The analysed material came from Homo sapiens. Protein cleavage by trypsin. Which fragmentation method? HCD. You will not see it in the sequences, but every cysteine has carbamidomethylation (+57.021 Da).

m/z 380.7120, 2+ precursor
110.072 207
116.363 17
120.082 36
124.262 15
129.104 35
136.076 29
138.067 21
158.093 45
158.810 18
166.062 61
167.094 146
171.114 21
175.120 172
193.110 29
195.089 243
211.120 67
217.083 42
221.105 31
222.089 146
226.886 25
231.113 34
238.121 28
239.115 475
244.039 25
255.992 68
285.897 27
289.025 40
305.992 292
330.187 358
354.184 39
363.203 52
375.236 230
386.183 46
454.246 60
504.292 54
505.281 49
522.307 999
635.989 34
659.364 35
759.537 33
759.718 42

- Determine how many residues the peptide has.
  Residue count: 6.

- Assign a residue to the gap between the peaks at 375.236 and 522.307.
  gap=147.071; residue=phenylalanine (F); residue mass=147.068

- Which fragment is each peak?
  m/z 522.307: y(4)
m/z 239.115: b(2)
m/z 330.187: y(5)++
m/z 375.236: y(3)
m/z 110.072: immonium H
m/z 175.120: y(1)
m/z 211.120: a(2)
m/z 504.292: y(4)-H2O
m/z 505.281: y(4)-NH3
m/z 386.183: b(3)
m/z 158.093: y(1)-NH3
m/z 120.082: immonium F
m/z 659.364: y(5)
m/z 221.105: b(2)-H2O

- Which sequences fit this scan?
  1. THFTVR	strong

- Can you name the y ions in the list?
  y1, y3, y4 and y5.

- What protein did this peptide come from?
  Large ribosomal subunit protein bL12m (MRPL12, P52815), residues 128 to 133.

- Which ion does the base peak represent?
  The peak at m/z 522.307 comes from y(4), that is, the last 4 residues (FTVR), charge 1+.